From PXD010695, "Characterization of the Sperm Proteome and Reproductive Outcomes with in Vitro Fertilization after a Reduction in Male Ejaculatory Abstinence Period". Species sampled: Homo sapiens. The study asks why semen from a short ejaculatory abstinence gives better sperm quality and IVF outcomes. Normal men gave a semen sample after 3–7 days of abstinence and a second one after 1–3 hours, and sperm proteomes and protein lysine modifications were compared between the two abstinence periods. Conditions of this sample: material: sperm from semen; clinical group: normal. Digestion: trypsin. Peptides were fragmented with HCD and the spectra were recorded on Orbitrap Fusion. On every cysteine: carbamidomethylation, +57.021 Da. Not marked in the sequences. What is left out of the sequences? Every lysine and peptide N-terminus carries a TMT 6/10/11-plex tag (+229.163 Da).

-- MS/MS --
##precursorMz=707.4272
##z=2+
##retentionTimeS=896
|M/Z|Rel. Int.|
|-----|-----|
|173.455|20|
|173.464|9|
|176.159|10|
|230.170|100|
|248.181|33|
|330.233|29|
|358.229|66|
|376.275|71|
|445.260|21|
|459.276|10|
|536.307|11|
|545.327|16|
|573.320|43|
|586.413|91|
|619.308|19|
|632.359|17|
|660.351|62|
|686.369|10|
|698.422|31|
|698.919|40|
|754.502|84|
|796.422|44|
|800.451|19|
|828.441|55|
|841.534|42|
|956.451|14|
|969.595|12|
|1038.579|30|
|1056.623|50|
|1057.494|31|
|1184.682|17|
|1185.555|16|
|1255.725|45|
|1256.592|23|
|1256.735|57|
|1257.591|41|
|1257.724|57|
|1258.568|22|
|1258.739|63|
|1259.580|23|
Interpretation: QSQSPAPIK
Est. probability: 99%
Mods: only the fixed ones
Molecular formula: C57[13C]8H110N14[15N]2O18
Mass error: +0.4 ppm
Backbone bonds with an ion: 6 of 8
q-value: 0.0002
Protein's organism: Homo sapiens
Fragment annotation: 376.275 is y1; 586.413 is y3; 754.502 is y5; 841.534 is y6; 969.595 is y7; 1056.623 is y8; 358.229 is b1; 445.260 is b2; 573.320 is b3; 660.351 is b4; 828.441 is b6; 1038.579 is b8; 330.233 is a1; 545.327 is a3; 632.359 is a4; 800.451 is a6; 698.422 is precursor-H2O(2+); 698.919 is precursor-NH3(2+); 230.170 is intact tag
Likely co-fragmented peptide: QTCPYCK, charge 2, m/z 707.87; its peaks: 459.276 is b2; 536.307 is y2; 619.308 is b3; 796.422 is y4; 956.451 is y5; 1057.494 is y6